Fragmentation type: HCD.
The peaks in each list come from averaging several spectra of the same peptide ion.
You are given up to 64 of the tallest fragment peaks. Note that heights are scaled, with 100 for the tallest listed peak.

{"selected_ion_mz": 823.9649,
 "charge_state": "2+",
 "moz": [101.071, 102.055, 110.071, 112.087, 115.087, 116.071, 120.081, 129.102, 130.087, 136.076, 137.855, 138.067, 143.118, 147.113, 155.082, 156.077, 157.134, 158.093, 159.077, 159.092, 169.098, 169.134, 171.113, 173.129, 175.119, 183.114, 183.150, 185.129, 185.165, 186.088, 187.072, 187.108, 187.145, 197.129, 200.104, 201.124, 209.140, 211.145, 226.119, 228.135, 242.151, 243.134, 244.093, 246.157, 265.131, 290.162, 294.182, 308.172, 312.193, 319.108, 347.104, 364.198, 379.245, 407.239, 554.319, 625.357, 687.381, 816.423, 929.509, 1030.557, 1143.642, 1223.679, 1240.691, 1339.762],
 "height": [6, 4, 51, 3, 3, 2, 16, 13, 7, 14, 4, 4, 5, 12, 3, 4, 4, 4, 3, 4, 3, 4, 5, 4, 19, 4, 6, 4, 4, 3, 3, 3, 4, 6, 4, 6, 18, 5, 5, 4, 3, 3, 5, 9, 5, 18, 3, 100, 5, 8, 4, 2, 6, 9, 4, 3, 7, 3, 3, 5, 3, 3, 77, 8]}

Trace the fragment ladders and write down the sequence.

Neutral precursor mass: 1645.915 Da, from m/z 823.9649 at charge 2+.

y series | from C-terminus | start H2O + H+ (19.018):
y1 175.119: +156.101 = R
y2 246.157: +71.038 = A
y? 687.381: +441.224 = an open gap
y? 816.423: +129.042 = E
y? 929.509: +113.086 = L/I
y? 1030.557: +101.048 = T
y? 1143.642: +113.085 = L/I
y? 1240.691: +97.049 = P
y? 1339.762: +99.071 = V
Taking the last y ion from MH+ leaves 307.16 = an open gap

b ions: N-terminus first, starting mass one proton (1.007):
b2 171.113: +170.106 = possibly A + V, or G + L/I
b3 308.172: +137.059 = H
b4 407.239: +99.067 = V

The steps fix {170.106}HVPLTLE{441.224}AR, where a mass stands for residues that they leave open. L = Leu or Ile.

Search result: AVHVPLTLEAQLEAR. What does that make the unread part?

170.106: AV, 170.106 by calculation
441.224: AQLE, 441.222 by calculation
Total: 1645.915 Da calculated, 1645.915 Da from the precursor.

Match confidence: 99%
What each peak is:
mz,ion
175.12,y1
246.16,y2
687.38,y6
816.42,y7
929.51,y8
1030.56,y9
1143.64,y10
1240.69,y11
1339.76,y12
171.11,b2
308.17,b3
407.24,b4
158.09,y1-NH3
290.16,b3-H2O
143.12,a2
379.25,a4
169.13,internal-VP-CO
183.15,internal-PL-CO
197.13,internal-VP
200.10,internal-AQ
211.15,internal-PL
242.15,internal-QL
243.13,internal-LE
294.18,internal-PLT-H2O
312.19,internal-PLT
554.32,internal-PLTLE
625.36,internal-PLTLEA
101.07,imm(Q)
102.06,imm(E)
110.07,imm(H)
112.09,imm(R-NH3)